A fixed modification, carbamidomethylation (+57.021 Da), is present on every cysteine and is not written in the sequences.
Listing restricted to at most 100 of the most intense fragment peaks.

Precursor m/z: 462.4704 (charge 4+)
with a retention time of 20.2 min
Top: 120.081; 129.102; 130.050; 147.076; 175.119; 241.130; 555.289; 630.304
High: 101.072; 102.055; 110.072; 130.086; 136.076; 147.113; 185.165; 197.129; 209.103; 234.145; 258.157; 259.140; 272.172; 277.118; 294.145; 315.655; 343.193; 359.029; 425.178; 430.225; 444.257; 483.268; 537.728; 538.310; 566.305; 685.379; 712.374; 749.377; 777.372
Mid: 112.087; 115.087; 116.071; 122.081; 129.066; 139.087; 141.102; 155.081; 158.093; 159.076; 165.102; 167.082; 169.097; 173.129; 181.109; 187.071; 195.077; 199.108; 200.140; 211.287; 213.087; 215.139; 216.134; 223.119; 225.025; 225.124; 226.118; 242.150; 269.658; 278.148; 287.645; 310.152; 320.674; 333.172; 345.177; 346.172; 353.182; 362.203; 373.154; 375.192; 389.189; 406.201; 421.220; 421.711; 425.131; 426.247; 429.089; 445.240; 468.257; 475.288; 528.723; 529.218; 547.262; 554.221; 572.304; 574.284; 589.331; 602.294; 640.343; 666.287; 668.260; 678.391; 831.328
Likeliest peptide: HATDENYKDPSNLQSK
Conf.: 99%
Mods: none; Calculated monoisotopic mass: 1845.8493 Da; Precursor mass error: +1.7 ppm; Share of listed intensity explained: 26%; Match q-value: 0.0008; Observed mass: 1845.852 Da; Residues the ladder does not order: H1-A2, K8-D9, P10-S11
Labelled peaks:
147.113	y1
234.145	y2
362.203	y3
475.288	y4
589.331	y5
209.103	b2
310.152	b3
425.178	b4
554.221	b5
668.260	b6
831.328	b7
537.728	b9^2
129.102	y1-18
130.086	y1-17
216.134	y2-18
345.177	y3-17
572.304	y5-17
528.723	b9-18^2
529.218	b9-17^2
181.109	a2
101.072	Imm-Q
102.055	Imm-E
110.072	Imm-H
136.076	Imm-Y

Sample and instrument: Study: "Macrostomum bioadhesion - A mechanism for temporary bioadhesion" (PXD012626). This sample is of Macrostomum lignano origin. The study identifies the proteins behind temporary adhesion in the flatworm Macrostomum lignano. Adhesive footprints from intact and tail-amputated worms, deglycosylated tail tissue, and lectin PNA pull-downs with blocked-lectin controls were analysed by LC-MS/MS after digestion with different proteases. Experimental condition: strain: DV1. Peptides were produced with trypsin as the protease. Setup: Q Exactive, HCD.